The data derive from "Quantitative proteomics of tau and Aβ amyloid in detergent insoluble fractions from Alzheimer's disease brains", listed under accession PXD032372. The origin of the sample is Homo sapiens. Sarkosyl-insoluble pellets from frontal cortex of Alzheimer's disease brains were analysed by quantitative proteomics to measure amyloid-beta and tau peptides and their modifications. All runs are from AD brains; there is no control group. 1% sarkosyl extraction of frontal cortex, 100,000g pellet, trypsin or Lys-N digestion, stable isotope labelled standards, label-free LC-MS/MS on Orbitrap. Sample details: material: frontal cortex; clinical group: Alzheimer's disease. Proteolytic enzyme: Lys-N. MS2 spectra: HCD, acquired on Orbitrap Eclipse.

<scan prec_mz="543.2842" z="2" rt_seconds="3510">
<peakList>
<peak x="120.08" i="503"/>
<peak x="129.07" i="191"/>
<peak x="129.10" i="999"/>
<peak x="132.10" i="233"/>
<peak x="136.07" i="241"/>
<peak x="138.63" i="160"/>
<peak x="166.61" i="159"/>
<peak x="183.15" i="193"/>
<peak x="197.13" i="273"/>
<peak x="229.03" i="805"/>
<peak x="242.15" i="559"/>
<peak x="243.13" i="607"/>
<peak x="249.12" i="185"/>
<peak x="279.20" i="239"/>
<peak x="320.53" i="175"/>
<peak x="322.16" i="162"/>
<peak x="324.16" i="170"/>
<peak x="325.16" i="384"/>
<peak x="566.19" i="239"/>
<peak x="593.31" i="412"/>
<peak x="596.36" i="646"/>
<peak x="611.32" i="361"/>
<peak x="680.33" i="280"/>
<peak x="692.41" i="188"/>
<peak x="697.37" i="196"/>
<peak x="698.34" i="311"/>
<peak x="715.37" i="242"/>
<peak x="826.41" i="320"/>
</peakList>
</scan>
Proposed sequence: KSFFTSQQL (0.99)
Calculated mass: 1084.5553 Da
Explained intensity: 38%
Cleavages seen: 4 of 8
Species: Homo sapiens
Order taken from the database: K1-T5
Assignments:
* 120.08 = immonium F
* 132.10 = y1
* 242.15 = y2-H2O
* 243.13 = y2-NH3
* 593.31 = b5-H2O
* 611.32 = b5
* 680.33 = b6-H2O
* 698.34 = b6
* 826.41 = b7